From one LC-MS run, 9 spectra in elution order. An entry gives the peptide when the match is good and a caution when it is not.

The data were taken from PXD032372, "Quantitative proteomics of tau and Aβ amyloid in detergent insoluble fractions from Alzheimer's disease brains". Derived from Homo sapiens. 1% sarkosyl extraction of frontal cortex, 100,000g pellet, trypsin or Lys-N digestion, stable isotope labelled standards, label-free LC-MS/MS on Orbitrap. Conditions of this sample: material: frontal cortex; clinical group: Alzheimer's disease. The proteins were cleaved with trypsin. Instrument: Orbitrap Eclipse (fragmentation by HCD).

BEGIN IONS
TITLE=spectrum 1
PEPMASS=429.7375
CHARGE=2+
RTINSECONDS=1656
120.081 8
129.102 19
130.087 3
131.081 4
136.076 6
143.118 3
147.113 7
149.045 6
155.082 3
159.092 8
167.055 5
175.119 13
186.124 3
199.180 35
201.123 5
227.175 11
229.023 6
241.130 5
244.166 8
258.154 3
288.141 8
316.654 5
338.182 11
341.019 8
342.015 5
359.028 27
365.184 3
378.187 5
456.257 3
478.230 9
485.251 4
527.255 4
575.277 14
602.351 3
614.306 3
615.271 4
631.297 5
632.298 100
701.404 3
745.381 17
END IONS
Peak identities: y1 = 175.119, y4 = 478.230, y5 = 575.277, y5++ = 288.141, y6 = 632.298, y6++ = 316.654, y7 = 745.381, b2 = 227.175, y6-NH3 = 615.271, a2 = 199.180, int. GP = 155.082
Candidates:
* LLGPSSER - 99%
Monoisotopic mass: 857.4607 Da
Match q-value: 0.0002
Taxon: Homo sapiens
Stretches of unproven order: S5-E7

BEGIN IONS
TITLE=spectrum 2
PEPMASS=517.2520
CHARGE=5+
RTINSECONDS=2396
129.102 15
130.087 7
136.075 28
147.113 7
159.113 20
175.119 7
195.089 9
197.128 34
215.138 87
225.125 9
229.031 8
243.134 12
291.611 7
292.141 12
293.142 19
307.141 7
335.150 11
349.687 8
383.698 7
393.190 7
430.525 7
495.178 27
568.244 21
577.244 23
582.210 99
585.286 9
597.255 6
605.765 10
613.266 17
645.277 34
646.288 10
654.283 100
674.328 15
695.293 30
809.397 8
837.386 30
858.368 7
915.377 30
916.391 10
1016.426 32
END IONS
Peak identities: y1 = 147.113, y5++ = 349.687, b7++ = 383.698, y1-H2O = 129.102, y1-NH3 = 130.087, a2 = 159.113, immonium Y = 136.075
Candidates:
* SVDKQHAVINYDQDRDEHWVK - 60%
Further peaks fit a co-eluting peptide: ELPGHTGYLSC[Carbamidomethyl]C[Carbamidomethyl]R (3+), giving y1 = 175.119, b2 = 243.134, y2 = 335.150, y3 = 495.178, y4 = 582.210, y5 = 695.293, y7 = 915.377, y8 = 1016.426

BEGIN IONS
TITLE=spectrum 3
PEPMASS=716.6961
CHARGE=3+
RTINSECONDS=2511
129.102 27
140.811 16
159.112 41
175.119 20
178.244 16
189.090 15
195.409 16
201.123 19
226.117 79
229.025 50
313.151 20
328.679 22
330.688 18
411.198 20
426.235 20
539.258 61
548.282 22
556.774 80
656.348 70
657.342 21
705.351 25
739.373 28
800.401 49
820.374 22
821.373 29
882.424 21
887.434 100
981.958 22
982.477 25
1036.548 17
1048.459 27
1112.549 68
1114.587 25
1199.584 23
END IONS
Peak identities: y1 = 175.119, y5 = 656.348, y5++ = 328.679, y7 = 800.401, y8 = 887.434, y10 = 1112.549, y10++ = 556.774, y11 = 1199.584, y13++ = 705.351, b2 = 201.123, b4 = 426.235, b7 = 739.373, b10 = 1036.548, int. PQ = 226.117, int. SPQ = 313.151, int. PQGQ = 411.198, int. PQGQQ = 539.258
Candidates:
* LSPQGQQPLSPQSGSPQQQR - 90%
Monoisotopic mass: 2147.0719 Da
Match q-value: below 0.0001
Taxon: Homo sapiens
Stretches of unproven order: L1-S2, P3-Q4, G5-Q7, P8-L9, P11-Q12, G14-S15, P16-Q19

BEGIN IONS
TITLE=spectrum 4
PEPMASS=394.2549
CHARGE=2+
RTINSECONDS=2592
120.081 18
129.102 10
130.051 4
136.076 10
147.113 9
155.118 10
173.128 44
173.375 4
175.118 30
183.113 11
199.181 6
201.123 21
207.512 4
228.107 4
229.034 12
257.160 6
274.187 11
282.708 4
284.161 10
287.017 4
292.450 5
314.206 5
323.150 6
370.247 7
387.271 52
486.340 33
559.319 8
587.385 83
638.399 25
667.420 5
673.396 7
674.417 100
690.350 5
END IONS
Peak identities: y1 = 175.118, y2 = 274.187, y3 = 387.271, y4 = 486.340, y5 = 587.385, y6 = 674.417, b2 = 201.123, y2-NH3 = 257.160, y3-NH3 = 370.247, b2-H2O = 183.113, b3-H2O = 284.161, a2 = 173.128, int. TVL = 314.206
Candidates:
* LSTVLVR - 99%
Monoisotopic mass: 786.4963 Da
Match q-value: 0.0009
Taxon: Homo sapiens
Stretches of unproven order: none

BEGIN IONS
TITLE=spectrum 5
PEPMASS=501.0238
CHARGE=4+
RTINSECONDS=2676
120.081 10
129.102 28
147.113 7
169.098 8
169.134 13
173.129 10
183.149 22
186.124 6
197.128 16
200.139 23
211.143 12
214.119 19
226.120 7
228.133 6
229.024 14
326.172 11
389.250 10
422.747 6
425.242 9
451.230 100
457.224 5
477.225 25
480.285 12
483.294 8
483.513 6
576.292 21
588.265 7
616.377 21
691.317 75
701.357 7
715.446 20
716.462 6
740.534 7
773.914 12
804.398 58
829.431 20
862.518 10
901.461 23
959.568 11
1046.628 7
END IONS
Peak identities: y1 = 147.113, y3 = 389.250, y5 = 616.377, y6 = 715.446, y7 = 862.518, y8 = 959.568, y8++ = 480.285, y14++ = 773.914, b2 = 214.119, y1-H2O = 129.102, y15-NH3++ = 829.431, a2 = 186.124, immonium F = 120.081
Candidates:
* VNIQGGKEESPFVNINKK - 90%
Monoisotopic mass: 2000.0691 Da
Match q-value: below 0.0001
Taxon: Homo sapiens
Stretches of unproven order: V1-N2, I3-Q4, G5-S10, N14-I15, N16-K17
Further peaks fit a co-eluting peptide: VPLDVAC[Carbamidomethyl]AR (2+), giving b2 = 197.128, b4 = 425.242, y4 = 477.225, y5 = 576.292, y6 = 691.317, y7 = 804.398, y8 = 901.461

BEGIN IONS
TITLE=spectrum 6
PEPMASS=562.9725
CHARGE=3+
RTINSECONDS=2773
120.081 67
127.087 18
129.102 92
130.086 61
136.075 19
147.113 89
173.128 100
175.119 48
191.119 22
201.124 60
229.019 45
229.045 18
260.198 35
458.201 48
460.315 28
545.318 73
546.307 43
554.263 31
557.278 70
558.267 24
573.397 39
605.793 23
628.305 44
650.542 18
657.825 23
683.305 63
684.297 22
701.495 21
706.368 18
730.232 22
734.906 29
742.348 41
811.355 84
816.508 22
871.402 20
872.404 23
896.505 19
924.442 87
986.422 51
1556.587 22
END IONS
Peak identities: y1 = 147.113, y2 = 260.198, y4 = 460.315, y5 = 573.397, y6 = 701.495, y7 = 816.508, b4 = 458.201, b5 = 557.278, b6 = 628.305, b7 = 742.348, b8 = 871.402, b9 = 986.422, b12++ = 657.825, y1-H2O = 129.102, y1-NH3 = 130.086, b11-NH3++ = 605.793
Candidates:
* ERGDVANEDKLSLLK - 99%
Monoisotopic mass: 1685.8948 Da
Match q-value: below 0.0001
Taxon: Homo sapiens
Stretches of unproven order: E1-D4

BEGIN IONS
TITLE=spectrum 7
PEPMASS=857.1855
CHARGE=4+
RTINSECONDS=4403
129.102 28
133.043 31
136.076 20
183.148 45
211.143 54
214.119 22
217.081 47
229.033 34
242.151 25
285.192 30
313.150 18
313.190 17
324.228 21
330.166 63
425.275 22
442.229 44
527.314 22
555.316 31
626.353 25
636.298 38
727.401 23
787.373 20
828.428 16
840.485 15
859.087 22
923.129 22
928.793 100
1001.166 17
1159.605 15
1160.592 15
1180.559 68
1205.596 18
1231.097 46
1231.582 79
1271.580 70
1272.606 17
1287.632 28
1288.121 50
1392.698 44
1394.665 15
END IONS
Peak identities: y20++ = 1180.559, y20+++ = 787.373, y21++ = 1231.097, y22++ = 1287.632, y24++ = 1392.698, y24+++ = 928.793, b2 = 217.081, b3 = 330.166, y1-H2O = 129.102, b22-H2O++ = 1160.592, int. VGG = 214.119, int. PII = 324.228, int. PIIT = 425.275, immonium C(cam) = 133.043
Candidates:
* TDIVGGVPIITPTQKEEVNEC[Carbamidomethyl]GESIDRNNLK - 60%

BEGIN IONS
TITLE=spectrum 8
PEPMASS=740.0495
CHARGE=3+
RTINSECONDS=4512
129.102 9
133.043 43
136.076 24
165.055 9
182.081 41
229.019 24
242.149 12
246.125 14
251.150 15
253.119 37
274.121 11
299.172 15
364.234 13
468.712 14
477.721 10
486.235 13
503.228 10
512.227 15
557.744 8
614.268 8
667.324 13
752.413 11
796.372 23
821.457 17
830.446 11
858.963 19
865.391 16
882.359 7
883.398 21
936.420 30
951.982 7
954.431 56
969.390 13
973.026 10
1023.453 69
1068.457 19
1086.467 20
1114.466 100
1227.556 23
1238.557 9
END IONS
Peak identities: y15++ = 752.413, y17++ = 830.446, y18++ = 858.963, y20++ = 973.026, b2 = 274.121, y17-H2O++ = 821.457, b13-NH3++ = 667.324, a2 = 246.125
Candidates:
* SWDLGGVSPPRPTPALGPGSNR - 60%

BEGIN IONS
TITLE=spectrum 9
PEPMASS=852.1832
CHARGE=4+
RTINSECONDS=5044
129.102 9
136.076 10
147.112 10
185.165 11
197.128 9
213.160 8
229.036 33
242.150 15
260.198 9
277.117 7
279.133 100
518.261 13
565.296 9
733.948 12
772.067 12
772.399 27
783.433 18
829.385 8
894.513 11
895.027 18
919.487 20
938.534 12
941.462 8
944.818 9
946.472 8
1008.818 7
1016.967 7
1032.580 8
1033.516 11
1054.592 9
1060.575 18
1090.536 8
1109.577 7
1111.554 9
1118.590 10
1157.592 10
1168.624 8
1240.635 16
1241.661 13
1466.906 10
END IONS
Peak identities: y1 = 147.112, y2 = 260.198, y13 = 1466.906, y13++ = 733.948, y16++ = 894.513, y20++ = 1060.575, y22++ = 1168.624, y24++ = 1240.635, y29+++ = 946.472, b3 = 242.150, y1-H2O = 129.102, y21-NH3++ = 1109.577
Candidates:
* AAVAAGGAGGGGEGSTDGGMSPSHPLGILTDRDLILK - 90%
Monoisotopic mass: 3404.6994 Da
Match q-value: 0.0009
Taxon: Homo sapiens
Stretches of unproven order: A1-V3, A4-A8, G9-E13, G14-S15, T16-D17, G18-S21, P22-H24, P25-I35